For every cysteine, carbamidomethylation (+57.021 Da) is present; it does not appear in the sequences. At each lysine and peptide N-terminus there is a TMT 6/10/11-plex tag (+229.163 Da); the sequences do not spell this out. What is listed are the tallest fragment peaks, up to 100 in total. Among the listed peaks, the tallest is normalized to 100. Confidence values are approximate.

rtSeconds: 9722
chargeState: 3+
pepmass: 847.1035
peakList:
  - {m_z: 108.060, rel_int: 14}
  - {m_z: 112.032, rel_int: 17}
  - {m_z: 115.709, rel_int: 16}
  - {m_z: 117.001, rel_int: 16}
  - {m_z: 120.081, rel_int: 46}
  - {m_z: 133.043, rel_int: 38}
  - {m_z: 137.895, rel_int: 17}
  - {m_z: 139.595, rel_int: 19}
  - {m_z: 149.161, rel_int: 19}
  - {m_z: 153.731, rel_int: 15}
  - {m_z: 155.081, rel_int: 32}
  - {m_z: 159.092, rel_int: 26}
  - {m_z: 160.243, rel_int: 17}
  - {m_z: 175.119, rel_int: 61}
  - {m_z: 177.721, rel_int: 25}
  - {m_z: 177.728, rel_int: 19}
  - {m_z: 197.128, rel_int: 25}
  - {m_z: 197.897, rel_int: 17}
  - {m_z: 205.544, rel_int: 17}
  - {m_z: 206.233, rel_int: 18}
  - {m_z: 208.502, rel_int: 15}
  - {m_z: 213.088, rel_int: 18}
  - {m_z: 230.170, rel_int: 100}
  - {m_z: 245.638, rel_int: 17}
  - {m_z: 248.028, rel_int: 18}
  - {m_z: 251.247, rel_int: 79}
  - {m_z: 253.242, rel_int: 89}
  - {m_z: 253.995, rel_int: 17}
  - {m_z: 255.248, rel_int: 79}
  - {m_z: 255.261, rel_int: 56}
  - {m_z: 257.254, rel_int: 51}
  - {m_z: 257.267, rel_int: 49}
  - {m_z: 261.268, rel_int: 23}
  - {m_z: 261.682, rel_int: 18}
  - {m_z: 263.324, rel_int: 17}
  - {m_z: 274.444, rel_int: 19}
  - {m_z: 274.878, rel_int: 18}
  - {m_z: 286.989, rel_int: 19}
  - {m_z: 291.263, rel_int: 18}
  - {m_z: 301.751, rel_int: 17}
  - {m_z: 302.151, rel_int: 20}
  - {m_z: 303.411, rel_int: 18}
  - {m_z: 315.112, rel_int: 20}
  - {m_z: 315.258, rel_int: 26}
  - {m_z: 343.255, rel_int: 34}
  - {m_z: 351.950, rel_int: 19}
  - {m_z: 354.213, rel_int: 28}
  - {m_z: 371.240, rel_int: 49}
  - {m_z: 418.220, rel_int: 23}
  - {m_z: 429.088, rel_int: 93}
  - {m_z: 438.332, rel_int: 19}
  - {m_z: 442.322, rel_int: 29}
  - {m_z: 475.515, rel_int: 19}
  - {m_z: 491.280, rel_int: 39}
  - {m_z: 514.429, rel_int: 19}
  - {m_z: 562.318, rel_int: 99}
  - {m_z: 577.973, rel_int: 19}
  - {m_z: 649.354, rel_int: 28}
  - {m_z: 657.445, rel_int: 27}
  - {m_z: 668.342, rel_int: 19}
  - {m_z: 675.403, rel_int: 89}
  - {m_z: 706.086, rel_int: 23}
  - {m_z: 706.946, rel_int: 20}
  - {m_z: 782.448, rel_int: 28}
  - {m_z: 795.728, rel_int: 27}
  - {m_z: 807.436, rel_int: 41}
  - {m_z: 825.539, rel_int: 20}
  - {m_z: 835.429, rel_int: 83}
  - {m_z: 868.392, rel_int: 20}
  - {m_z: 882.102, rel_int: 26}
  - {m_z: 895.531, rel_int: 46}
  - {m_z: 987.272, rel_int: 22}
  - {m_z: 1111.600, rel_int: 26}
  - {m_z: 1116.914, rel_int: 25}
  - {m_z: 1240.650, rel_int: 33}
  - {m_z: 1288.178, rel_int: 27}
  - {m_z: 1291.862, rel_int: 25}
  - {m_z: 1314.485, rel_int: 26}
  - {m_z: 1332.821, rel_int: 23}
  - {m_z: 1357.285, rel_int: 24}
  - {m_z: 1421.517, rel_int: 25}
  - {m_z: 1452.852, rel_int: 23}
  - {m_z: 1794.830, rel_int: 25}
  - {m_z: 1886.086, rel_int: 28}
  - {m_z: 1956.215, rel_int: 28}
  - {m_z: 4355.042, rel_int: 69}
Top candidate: FNAICP(+15.99)GFVETDLMTNIPVR
Probability: 0.45
Could also be: FNAICPGFVETDLM(+15.99)TNIPVR 0.40
From protein: 15-hydroxyprostaglandin dehydrogenase [NAD(+)] (A0A3Q2EKM4) | Position in protein: 178-197 | Organism: Cyprinodon variegatus | Observed mass: 2538.289 Da
Assigned peaks, assuming the first:
mz,ion
175.119,y1+
371.240,y3+
491.280,b2+
562.318,b3+
675.403,b4+
835.429,b5+
354.213,y3-NH3+
807.436,a5+
120.081,imm F
133.043,imm C(cam)
230.170,cleaved tag

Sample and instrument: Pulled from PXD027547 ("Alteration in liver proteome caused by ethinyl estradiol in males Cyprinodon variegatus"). Sample source (organism): Cyprinodon variegatus. Experimental condition: run type: fraction series; material: liver; sex: male; TMT mix: 5 ethinyl estradiol 100 ng/L pools and 5 solvent control (DMSO) pools; time: 7 days exposure. Digestion protease: trypsin. Tandem mass spectra were obtained on LTQ Orbitrap Elite.